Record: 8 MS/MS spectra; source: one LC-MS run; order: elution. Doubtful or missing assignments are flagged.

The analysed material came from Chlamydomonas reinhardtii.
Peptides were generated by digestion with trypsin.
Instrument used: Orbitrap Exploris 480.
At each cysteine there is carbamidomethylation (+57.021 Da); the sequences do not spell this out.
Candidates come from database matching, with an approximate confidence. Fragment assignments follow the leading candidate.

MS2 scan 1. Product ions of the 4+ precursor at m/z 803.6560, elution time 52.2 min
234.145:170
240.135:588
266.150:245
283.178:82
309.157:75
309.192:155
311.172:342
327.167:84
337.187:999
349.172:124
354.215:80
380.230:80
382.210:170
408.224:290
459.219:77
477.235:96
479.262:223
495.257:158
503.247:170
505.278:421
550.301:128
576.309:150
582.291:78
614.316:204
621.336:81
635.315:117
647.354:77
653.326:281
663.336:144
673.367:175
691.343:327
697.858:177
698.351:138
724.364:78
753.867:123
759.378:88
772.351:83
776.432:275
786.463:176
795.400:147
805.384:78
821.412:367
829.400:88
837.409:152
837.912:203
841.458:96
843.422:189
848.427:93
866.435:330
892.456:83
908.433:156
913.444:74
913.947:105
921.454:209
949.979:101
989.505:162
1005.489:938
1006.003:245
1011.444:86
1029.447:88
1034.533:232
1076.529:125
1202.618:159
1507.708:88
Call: unassigned

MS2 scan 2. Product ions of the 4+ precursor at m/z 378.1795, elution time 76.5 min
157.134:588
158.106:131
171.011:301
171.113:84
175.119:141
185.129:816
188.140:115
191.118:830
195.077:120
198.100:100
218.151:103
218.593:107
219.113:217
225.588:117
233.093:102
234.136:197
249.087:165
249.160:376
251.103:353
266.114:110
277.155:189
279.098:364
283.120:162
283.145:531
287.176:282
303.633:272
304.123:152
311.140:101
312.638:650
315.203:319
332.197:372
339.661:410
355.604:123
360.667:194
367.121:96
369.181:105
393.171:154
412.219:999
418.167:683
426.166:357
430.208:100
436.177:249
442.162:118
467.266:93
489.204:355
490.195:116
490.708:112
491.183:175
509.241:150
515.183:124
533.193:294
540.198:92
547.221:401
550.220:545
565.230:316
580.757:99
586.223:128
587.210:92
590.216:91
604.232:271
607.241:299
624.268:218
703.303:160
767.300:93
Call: unidentified

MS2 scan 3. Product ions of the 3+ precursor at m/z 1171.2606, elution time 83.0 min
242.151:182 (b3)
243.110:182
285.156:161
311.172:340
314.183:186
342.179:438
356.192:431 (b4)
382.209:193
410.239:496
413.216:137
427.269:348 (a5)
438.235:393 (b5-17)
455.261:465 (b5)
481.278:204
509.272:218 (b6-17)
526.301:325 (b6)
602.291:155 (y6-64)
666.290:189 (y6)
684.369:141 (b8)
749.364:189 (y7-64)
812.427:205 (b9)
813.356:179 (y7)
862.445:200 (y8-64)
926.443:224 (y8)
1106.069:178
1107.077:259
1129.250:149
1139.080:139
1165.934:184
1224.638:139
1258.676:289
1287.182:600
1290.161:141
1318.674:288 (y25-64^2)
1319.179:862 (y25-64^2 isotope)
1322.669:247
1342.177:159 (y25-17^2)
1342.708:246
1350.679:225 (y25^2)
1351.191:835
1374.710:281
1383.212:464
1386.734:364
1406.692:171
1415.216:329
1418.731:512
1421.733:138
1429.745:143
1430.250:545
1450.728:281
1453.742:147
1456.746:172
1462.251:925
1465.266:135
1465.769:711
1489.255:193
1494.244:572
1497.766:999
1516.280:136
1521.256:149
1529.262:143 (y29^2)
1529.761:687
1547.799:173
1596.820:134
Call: LGANVASAQGPTGLGKYLM[Oxidation]RSPTGEIIFGGETM[Oxidation]R, 35%

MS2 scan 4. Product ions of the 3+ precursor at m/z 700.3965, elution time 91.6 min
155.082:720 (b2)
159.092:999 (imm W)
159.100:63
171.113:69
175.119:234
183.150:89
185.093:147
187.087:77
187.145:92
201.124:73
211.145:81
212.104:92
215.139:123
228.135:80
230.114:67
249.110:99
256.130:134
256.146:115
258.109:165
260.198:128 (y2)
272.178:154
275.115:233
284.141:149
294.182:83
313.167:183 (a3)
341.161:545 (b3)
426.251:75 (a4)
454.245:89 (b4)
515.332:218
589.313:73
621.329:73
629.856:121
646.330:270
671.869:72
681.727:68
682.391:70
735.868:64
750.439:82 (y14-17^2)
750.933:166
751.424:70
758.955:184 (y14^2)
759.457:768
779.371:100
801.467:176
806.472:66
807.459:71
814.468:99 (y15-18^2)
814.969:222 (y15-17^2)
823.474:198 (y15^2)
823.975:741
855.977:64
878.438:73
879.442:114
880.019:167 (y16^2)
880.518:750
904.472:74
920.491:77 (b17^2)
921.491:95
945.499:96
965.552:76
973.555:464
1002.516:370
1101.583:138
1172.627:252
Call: GPWLEPLRGPNGLD[Dehydrated]LNKLK, 30%

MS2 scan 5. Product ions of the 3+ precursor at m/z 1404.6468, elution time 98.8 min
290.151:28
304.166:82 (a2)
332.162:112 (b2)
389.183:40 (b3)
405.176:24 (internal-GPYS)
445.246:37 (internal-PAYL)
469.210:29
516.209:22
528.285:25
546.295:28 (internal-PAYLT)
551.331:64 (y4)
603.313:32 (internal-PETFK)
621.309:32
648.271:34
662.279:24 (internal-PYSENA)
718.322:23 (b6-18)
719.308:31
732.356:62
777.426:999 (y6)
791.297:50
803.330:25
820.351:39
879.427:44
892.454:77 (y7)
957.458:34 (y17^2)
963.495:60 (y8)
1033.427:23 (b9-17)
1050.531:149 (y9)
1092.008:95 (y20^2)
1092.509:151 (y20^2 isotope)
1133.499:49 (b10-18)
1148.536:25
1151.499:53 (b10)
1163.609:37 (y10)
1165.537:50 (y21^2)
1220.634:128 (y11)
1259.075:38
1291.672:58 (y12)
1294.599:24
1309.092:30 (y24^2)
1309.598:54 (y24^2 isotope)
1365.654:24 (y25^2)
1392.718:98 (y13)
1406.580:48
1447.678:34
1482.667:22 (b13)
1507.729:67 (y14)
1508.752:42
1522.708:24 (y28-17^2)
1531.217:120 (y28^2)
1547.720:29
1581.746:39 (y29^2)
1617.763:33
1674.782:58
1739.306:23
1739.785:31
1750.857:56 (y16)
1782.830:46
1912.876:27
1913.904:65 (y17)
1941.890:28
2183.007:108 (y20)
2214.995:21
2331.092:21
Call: W[Dioxidation]LGPYSENATPAYLTGEFPGDYGWDTAGLSADPETFKR, 90%
Mass error: +2.7 ppm
Cleavages seen: 20 of 37
Order taken from the database: W1-L2, P4-A9, P11-Y13, T15-E17, P19-D21, G23-W24, P33-E34, T35-R38

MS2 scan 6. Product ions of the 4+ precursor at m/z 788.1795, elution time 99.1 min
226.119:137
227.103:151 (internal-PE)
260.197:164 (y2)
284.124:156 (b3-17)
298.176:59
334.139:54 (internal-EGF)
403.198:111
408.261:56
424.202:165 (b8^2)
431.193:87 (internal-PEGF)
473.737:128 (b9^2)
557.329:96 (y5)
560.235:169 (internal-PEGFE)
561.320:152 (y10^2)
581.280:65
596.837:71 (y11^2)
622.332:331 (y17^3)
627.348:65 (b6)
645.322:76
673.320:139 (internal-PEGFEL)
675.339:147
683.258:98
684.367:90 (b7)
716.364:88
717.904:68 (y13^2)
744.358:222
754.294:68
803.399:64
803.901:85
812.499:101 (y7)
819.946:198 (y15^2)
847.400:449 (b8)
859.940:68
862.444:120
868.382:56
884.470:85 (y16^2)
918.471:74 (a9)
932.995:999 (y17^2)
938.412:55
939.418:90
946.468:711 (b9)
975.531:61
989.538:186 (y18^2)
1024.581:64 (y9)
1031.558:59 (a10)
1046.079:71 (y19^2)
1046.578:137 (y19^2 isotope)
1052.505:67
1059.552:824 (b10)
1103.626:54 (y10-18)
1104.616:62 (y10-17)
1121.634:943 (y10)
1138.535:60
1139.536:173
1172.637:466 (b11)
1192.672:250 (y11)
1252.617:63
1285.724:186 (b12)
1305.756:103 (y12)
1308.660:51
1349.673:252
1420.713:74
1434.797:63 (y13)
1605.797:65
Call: KGDLNVGM[Dioxidation]VLILPEGFELAPPDRVPAEIK, 90%
Mass error: +1.5 ppm
Cleavages seen: 17 of 28
Order taken from the database: K1-V6, G15-F16, P21-D22, R23-V24, P25-E27, I28-K29

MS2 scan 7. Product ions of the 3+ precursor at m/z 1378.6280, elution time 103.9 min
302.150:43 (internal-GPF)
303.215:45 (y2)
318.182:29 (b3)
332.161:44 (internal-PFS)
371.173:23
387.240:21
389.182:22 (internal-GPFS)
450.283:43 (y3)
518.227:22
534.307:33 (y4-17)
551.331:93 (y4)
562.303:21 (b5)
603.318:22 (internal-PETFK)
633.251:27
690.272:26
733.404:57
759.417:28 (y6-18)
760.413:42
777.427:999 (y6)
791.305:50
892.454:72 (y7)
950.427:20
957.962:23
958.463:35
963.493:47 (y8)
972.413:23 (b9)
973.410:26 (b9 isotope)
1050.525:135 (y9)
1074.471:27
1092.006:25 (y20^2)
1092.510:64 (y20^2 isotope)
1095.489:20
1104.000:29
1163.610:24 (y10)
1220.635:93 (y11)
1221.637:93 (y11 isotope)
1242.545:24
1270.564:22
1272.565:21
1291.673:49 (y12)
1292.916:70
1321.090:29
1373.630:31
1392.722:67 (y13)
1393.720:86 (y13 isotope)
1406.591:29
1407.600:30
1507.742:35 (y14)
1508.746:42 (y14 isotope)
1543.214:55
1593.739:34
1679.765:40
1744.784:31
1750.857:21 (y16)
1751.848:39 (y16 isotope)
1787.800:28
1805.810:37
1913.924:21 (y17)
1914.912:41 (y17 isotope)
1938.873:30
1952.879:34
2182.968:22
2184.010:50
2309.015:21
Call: FLGPFSEGDTPAYLTGEFPGDYGWDTAGLSADPETFKR + a sodium ion in place of a proton (+21.982 Da) (site open), 40%

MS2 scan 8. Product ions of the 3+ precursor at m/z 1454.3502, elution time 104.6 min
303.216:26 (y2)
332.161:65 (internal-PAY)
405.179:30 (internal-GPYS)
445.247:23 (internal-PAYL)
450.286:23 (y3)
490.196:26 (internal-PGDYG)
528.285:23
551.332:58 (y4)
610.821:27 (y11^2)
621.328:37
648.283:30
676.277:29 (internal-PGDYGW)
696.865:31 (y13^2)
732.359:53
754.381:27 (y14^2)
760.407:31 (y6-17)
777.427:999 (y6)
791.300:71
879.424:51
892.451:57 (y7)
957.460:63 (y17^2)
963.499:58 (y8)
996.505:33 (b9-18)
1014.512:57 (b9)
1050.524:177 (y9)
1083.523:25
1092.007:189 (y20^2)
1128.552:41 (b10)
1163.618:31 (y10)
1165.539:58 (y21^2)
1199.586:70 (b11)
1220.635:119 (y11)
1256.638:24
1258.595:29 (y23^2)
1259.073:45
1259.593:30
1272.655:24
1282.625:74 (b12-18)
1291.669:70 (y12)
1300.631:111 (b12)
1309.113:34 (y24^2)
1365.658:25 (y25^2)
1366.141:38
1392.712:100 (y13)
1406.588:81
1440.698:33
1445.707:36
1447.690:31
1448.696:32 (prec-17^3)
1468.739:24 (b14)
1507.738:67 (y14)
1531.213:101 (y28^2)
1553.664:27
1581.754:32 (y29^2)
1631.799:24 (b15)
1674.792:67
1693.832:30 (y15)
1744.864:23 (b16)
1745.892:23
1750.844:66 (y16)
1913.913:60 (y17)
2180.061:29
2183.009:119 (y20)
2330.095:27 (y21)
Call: AKWLGPYSE[Dehydrated]NATPAYLTGEFPGDYGWDTAGLSADPETFKR, 60%; alternatively AKWLGPYS[Dehydrated]ENATPAYLTGEFPGDYGWDTAGLSADPETFKR, 20%
The peaks do not settle the modification site.